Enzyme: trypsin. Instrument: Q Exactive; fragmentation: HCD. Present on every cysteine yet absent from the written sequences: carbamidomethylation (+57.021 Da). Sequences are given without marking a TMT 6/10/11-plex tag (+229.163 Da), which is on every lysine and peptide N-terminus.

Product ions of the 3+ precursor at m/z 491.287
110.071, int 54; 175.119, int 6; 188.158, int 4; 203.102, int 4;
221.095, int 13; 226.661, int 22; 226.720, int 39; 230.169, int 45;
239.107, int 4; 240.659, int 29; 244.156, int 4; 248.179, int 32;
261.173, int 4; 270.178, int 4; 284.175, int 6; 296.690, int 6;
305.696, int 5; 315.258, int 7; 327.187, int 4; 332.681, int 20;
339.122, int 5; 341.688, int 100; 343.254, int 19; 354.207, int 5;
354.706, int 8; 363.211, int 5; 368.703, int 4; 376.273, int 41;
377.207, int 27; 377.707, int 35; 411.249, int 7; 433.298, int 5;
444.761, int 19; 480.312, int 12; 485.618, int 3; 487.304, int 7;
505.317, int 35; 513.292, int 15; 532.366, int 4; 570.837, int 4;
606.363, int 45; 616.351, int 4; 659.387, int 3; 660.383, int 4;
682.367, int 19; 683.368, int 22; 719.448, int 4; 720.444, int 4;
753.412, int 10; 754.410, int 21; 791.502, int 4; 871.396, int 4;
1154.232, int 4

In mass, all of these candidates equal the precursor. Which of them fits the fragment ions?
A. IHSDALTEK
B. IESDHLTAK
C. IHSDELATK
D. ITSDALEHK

A

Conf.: 0.99
What each peak is: 110.071: imm H | 230.169: cleaved tag | 240.659: b2 2+ | 244.156: y2-H2O 2+ | 284.175: b3 2+ | 315.258: a1 | 332.681: b4-H2O 2+ | 341.688: b4 2+ | 343.254: b1 | 376.273: y1 | 377.207: b5 2+ | 480.312: b2 | 485.618: precursor-NH3 3+ | 487.304: y2-H2O | 505.317: y2 | 606.363: y3 | 682.367: b4 | 719.448: y4 | 753.412: b5